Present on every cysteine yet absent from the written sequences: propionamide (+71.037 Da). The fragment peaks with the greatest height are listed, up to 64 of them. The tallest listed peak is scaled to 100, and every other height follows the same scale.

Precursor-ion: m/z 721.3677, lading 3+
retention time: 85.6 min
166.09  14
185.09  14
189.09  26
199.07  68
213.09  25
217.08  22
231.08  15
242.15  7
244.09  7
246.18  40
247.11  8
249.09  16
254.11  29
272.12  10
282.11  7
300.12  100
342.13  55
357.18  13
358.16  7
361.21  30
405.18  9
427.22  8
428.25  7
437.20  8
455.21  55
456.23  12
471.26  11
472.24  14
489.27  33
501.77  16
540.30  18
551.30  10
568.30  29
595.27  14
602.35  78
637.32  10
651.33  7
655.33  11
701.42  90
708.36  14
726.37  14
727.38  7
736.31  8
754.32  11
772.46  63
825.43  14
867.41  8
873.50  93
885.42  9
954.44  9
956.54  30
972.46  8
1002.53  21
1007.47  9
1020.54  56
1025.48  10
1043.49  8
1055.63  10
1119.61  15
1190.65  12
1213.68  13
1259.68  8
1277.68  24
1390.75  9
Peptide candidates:
#1 DTTPDELLSAVM(+15.99)TAVLQDVK (prob. 0.99)
PTMs: oxidation on M12
Formula: C92H156N22O35S
Calculated mass: 2161.0824 Da
Error: -0.5 ppm
Matched intensity: 85%
Bonds covered: 13 of 19
Protein match: Acetyl-CoA acyltransferase 1 (ACAA1, Q3ZC41)
Location: 58-77
Taxon: Bos taurus
Fragment matches: y2+ +VK (246.18), y3+ +D (361.21), y4+ +Q (489.27), y5+ +L (602.35), y6+ +V (701.42), y7+ +A (772.46), y8+ +T (873.50), y9+ +M(+15.99) (1020.54), y10+ +V (1119.61), y11+ +A (1190.65), y12+ +S (1277.68), y13+ +L (1390.75), b2+ +DT (217.08), b8+ (885.42), b9+ +S (972.46), b10+ +A (1043.49), y4-H2O+ (471.26), y4-NH3+ (472.24), y8-H2O++ (428.25), y9-CH4SO+ (956.54), y9-H2O+ (1002.53), y9-H2O++ (501.77), y10-H2O++ (551.30), y12-CH4SO+ (1213.68), y12-H2O+ (1259.68), b2-H2O+ (199.07), b3-H2O+ (300.12), b7-H2O+ (754.32), b8-H2O+ (867.41), b9-H2O+ (954.44), b10-H2O+ (1025.48), a2+ (189.09), internal PD-CO (185.09), internal PD (213.09), internal M(+15.99)T-H2O (231.08), internal LQ (242.15), internal QD (244.09), internal VM(+15.99) (247.11), internal M(+15.99)T (249.09), internal PDE (342.13), internal LQD (357.18), internal DEL (358.16), internal SAVM(+15.99) (405.18), internal PDEL (455.21), internal PDELL (568.30), internal PDELLS (655.33)

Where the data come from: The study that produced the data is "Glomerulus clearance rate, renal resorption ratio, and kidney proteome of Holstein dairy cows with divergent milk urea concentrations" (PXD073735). The origin of the sample is Bos taurus. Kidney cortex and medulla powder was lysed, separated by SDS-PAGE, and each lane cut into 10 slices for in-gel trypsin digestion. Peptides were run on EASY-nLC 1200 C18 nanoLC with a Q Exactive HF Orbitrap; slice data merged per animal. Conditions of this sample: strain: German Holstein; material: kidney cortex and medulla; medium: total mixed ration, 15% crude protein. The proteins had been digested by trypsin. Instrument used: Q Exactive HF.